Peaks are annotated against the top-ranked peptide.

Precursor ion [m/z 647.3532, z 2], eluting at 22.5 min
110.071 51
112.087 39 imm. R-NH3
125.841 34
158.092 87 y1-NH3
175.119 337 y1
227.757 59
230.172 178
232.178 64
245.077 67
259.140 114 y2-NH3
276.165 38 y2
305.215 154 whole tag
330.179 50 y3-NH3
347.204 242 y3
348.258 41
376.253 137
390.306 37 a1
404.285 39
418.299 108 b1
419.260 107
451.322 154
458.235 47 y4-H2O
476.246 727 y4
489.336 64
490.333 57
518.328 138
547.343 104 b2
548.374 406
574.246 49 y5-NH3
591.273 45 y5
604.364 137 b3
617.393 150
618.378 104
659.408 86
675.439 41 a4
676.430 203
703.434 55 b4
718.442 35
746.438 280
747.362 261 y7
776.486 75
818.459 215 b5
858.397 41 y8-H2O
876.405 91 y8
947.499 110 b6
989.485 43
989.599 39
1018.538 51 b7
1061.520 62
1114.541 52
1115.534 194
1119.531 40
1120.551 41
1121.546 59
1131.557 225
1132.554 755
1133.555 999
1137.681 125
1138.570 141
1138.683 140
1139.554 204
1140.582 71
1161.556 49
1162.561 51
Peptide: [TMTpro]-LEGVDEATR
Assignment confidence: 99%
Other contenders: nothing close
Modified residues: a TMTpro tag on the N-terminus; Calculated monoisotopic mass: 1292.6897 Da; Precursor mass error: +1.7 ppm; Intensity explained: 35%; Source protein: NADPH:adrenodoxin oxidoreductase, mitochondrial (FDXR, P22570); Species: Homo sapiens; Observed mass: 1292.692 Da

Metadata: The sample was prepared from Homo sapiens. Sample details: material: cells. Proteolysis: trypsin. Method used for fragmentation: HCD.